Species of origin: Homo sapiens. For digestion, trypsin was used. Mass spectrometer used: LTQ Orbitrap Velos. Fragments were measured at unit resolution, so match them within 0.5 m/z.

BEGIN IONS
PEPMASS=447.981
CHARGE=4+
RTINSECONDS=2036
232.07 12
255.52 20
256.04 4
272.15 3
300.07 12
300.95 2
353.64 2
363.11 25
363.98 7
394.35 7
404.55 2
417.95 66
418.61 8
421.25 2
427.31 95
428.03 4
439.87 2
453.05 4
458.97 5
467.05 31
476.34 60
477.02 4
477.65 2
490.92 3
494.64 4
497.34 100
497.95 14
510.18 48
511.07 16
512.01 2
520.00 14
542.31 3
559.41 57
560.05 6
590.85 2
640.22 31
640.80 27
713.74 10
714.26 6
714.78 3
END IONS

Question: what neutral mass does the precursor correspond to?
That works out to 1787.895 Da: (m/z − 1.00728) × 4.

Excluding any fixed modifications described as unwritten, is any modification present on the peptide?
None.

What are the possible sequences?
LWDQQHKFPVFMGR, probability 99%

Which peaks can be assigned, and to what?
497.34	y12+++
427.31	y7++
476.34	b11+++
559.41	y13+++ or y9++
510.18	y4
640.22	b10++
363.11	y3
255.52	y4++
511.07	y4 isotope
520.00	b12+++
232.07	y2
300.07	b2
713.74	b11++
363.98	y3 isotope
542.31	b8++
353.64	y6++
590.85	b9++

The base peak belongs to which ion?
m/z 497.34 is y12+++: the last 12 residues (DQQHKFPVFMGR), charge 3+.

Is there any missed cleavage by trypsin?
1 skipped, after K7.

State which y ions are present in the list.
y2, y3, y4, y6, y7 and y12.

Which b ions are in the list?
b2, b8, b9, b10, b11 and b12.